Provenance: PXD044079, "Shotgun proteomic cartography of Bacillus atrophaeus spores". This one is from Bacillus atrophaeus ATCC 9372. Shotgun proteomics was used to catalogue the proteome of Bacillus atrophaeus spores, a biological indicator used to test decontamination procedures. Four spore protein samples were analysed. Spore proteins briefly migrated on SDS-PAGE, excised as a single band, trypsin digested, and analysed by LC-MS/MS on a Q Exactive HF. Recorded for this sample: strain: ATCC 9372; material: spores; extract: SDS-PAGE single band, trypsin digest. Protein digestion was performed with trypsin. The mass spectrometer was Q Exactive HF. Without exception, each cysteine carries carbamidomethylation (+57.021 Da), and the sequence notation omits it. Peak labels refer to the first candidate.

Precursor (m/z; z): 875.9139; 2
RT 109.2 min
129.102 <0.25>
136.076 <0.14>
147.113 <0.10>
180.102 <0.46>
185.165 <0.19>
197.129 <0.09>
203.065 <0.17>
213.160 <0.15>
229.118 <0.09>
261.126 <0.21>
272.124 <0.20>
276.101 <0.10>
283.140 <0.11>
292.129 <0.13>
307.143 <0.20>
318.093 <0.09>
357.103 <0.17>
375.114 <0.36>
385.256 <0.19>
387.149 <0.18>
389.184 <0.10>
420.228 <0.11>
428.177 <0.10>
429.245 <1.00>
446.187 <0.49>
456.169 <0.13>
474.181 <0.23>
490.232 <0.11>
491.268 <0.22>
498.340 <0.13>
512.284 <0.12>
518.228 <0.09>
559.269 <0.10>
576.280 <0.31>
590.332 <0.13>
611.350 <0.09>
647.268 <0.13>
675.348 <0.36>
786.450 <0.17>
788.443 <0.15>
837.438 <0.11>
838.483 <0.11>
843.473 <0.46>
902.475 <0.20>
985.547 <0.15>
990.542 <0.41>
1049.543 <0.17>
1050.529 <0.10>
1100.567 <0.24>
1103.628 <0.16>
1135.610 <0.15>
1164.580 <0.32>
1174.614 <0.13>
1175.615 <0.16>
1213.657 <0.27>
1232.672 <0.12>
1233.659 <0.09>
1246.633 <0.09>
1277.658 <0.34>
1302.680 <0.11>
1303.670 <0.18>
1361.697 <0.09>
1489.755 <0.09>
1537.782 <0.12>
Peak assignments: 147.113 is y1 +K, 429.245 is y4 +PNA, 576.280 is y5 +M[+15.9949], 675.348 is y6 +V, 902.475 is y8 +NI, 1049.543 is y9 +F, 1164.580 is y10 +D, 1277.658 is y11 +L, 203.065 is b2 +SD, 318.093 is b3 +D, 375.114 is b4 +G, 474.181 is b5 +V, 129.102 is y1-H2O, 512.284 is y5-CH4SO, 611.350 is y6-CH4SO, 838.483 is y8-CH4SO, 985.547 is y9-CH4SO, 1100.567 is y10-CH4SO, 1213.657 is y11-CH4SO, 357.103 is b4-H2O, 456.169 is b5-H2O, 446.187 is a5, 272.124 is int DGV, 283.140 is int PNA, 387.149 is int DDGV, 490.232 is int LDFN
Suggested sequence: SDDGVLDFNIVM[+15.9949]PNAK
Reliability: probable, 90%
PTMs: oxidation on M12
Elemental formula: C75H119N19O27S
Monoisotopic mass: 1749.8244 Da
Mass error: -6.3 ppm
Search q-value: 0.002
Protein match: Organic hydroperoxide resistance reductase B (BATR1942_04270, A0ABM5LV27)
Species: Bacillus atrophaeus
Precursor neutral mass: 1749.813 Da
Residues whose order the peaks leave open: S1-D2, N9-I10, P13-A15